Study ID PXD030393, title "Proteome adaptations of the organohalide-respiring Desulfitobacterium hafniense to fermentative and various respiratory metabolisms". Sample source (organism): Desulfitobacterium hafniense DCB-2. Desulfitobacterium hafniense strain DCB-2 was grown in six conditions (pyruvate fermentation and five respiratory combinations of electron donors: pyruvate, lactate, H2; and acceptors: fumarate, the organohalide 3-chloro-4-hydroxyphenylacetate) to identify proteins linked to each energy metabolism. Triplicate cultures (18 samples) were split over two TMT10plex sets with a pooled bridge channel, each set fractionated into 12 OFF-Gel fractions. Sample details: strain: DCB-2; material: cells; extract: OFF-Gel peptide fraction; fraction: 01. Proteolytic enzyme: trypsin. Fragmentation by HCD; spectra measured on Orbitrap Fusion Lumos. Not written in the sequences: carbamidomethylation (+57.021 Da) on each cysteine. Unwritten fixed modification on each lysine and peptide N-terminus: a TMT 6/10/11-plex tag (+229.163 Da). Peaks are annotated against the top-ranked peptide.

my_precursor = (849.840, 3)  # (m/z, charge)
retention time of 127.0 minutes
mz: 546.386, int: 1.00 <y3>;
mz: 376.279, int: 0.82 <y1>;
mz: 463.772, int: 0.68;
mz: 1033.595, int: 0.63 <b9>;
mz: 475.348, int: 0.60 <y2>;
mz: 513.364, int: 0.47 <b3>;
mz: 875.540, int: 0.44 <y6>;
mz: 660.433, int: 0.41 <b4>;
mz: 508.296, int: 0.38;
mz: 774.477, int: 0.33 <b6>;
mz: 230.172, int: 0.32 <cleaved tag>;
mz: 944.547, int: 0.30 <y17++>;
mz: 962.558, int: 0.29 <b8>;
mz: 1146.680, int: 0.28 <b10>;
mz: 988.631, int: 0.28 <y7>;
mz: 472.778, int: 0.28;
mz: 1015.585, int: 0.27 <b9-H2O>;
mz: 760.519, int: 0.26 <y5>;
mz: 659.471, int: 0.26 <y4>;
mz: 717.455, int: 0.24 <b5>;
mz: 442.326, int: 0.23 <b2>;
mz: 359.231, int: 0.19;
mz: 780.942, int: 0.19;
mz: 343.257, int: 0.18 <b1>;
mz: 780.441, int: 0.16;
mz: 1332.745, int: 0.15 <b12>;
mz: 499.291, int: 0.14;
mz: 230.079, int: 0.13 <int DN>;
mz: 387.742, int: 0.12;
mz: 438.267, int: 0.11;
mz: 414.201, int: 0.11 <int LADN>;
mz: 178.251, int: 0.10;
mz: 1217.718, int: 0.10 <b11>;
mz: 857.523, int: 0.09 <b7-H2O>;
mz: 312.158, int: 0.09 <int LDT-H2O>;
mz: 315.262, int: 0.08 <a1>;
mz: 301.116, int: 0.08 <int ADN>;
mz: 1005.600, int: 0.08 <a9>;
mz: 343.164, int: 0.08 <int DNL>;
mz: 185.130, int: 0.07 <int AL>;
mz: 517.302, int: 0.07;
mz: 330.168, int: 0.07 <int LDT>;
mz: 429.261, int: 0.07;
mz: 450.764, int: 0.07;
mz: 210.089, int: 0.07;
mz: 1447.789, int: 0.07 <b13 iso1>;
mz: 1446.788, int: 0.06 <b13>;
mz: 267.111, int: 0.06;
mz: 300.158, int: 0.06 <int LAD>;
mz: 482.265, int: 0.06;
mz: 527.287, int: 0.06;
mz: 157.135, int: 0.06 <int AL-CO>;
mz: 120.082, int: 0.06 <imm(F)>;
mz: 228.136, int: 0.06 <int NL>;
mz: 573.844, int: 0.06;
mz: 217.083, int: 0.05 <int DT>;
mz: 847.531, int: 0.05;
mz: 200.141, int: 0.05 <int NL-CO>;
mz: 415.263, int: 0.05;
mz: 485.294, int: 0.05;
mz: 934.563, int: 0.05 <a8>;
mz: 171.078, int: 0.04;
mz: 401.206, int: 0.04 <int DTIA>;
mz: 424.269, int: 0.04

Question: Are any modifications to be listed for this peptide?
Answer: No, none to report.

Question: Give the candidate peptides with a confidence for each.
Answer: IVAFGGTSALADNLLDTIAVK
Certainty: 99%

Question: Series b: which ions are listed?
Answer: b1, b2, b3, b4, b5, b6, b8, b9, b10, b11, b12 and b13.

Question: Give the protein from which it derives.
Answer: Putative cell wall binding repeat 2-containing protein (Dhaf_2155, B8FS51), residues 316 to 336.